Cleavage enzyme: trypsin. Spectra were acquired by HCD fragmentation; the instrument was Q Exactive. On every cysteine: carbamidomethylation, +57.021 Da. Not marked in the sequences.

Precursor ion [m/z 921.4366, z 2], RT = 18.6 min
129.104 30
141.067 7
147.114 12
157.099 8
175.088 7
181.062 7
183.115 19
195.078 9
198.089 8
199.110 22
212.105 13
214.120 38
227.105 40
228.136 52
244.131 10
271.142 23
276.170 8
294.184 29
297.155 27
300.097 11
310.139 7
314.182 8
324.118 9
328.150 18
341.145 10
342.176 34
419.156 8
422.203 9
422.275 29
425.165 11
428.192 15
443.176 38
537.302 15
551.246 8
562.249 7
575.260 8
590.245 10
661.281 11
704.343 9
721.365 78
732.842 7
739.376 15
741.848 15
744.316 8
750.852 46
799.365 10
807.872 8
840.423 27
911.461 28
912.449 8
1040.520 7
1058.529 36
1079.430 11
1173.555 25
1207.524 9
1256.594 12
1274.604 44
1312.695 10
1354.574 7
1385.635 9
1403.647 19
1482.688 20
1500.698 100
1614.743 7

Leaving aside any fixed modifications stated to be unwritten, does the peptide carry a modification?
Yes - oxidation on W12.

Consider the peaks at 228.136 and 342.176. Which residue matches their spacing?
The residue mass of asparagine (N) is 114.043, which matches the gap of 114.040.

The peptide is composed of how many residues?
Length: 16 residues.

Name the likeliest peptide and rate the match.
* AGVNPETDFATW[Oxidation]DKFK (0.90)

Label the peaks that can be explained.
129.10 → y1-H2O
147.11 → y1
157.10 → internal GV
199.11 → internal PE-CO
212.11 → internal NP
214.12 → internal VN
227.11 → internal PE
228.14 → b3
244.13 → internal DK
271.14 → internal GVN
276.17 → y2-H2O
294.18 → y2
310.14 → internal PET-H2O
314.18 → a4
328.15 → internal PET
341.15 → internal NPE
342.18 → b4
419.16 → internal TW[Oxidation]D
422.20 → b5-NH3
422.28 → y3
443.18 → internal PETD
537.30 → y4
551.25 → b6-NH3
590.25 → internal PETDF
661.28 → internal PETDFA
721.37 → y5-H2O
739.38 → y5
741.85 → y12-H2O++
750.85 → y12++
799.37 → y13-NH3++
807.87 → y13++
840.42 → y6
911.46 → y7
1040.52 → y8-H2O
1058.53 → y8
1173.56 → y9
1256.59 → y10-H2O
1274.60 → y10
1385.64 → y11-H2O
1403.65 → y11
1482.69 → y12-H2O
1500.70 → y12
1614.74 → y13

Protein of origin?
Extracellular solute-binding protein family 1 (Cthe_1020, A3DE73, Acetivibrio thermocellus), residues 177 to 192.